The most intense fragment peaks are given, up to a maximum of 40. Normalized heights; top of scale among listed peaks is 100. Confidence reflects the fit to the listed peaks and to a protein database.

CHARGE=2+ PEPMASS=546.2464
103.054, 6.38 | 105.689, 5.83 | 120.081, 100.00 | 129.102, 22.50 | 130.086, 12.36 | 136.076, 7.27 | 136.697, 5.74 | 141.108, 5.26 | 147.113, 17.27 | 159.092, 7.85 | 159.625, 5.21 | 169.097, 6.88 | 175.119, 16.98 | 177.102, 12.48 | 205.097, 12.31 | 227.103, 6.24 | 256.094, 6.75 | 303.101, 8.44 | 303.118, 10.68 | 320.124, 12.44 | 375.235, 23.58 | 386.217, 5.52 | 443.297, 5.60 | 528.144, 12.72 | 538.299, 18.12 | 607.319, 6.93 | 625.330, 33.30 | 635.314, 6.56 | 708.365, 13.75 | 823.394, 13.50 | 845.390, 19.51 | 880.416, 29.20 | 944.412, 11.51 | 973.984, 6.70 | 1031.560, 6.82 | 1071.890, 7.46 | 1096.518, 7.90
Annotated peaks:
- imm. F, 120.081
- y5, 625.330
- y8-CH4SO, 880.416
- y3, 375.235
- y4, 538.299
- y1, 175.119
- y6-CH4SO, 708.365
- y7-CH4SO, 823.394
- a2, 177.102
- b3, 320.124
- b2, 205.097
- y8, 944.412
- imm. Y, 136.076
- y5-H2O, 607.319
Proposed peptide: FGDM[+15.9949]SYSIR (firm)
Modifications: oxidation on M4; Elemental formula: C47H70N12O16S; Precursor error: +2.7 ppm; From protein: Tumor protein D53 (TPD52L1, Q16890); Residues: 125-133; Residues the ladder does not order: S7-I8

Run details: Organism: Homo sapiens. Sample details: material: buccal epithelial cells; clinical group: schizophrenia. Peptides were produced with trypsin as the protease. The instrument in this experiment was Q Exactive HF-X; ions were fragmented by HCD.